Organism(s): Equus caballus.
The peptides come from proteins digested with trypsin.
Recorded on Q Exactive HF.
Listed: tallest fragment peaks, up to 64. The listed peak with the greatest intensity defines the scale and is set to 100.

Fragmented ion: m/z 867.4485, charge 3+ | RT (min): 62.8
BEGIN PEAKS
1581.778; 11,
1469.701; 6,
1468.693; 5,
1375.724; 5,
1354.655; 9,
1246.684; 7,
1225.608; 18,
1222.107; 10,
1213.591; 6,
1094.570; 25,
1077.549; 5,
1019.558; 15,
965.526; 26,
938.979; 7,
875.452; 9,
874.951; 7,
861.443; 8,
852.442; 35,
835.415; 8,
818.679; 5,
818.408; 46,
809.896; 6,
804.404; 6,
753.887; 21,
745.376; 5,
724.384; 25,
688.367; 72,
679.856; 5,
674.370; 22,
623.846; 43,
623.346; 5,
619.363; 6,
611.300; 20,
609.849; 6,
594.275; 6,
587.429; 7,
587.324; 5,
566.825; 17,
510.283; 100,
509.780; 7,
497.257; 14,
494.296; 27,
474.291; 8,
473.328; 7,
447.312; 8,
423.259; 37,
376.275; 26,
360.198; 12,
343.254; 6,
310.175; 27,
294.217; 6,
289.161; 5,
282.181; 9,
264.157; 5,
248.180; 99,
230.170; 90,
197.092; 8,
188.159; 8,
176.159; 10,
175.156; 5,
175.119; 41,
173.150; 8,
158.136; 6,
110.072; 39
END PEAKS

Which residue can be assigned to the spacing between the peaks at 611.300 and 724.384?
Gap 113.084: leucine or isoleucine (L/I), residue mass 113.084.

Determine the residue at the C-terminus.
Residue: arginine (R).

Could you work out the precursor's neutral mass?
The calculation (m/z − 1.00728) × 3 returns 2599.324 Da.

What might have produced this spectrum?
[+229.1629]-K[+229.1629]MEGDLNEMEIQLNHANR
Assignment confidence: confident
Next best: -

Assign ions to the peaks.
110.072: Imm-H | 175.119: y1 | 230.170: cleaved tag | 289.161: y2 | 294.217: b1^2+ | 360.198: y3 | 497.257: y4 | 510.283: b5^2+ | 566.825: b6^2+ | 587.429: b1 | 594.275: y5-NH3 | 611.300: y5 | 623.846: b7^2+ | 679.856: b8-NH3^2+ | 688.367: b8^2+ | 724.384: y6 | 745.376: b9-NH3^2+ | 753.887: b9^2+ | 809.896: b10-NH3^2+ | 818.408: b10^2+ | 835.415: y7-NH3 | 852.442: y7 | 861.443: precursor-H2O^3+ | 874.951: b11^2+ | 875.452: b11^2+ iso1 | 938.979: b12^2+ | 965.526: y8 | 1019.558: b5 | 1077.549: y9-NH3 | 1094.570: y9 | 1225.608: y10 | 1246.684: b7 | 1354.655: y11 | 1375.724: b8 | 1468.693: y12 | 1469.701: y12 iso1 | 1581.778: y13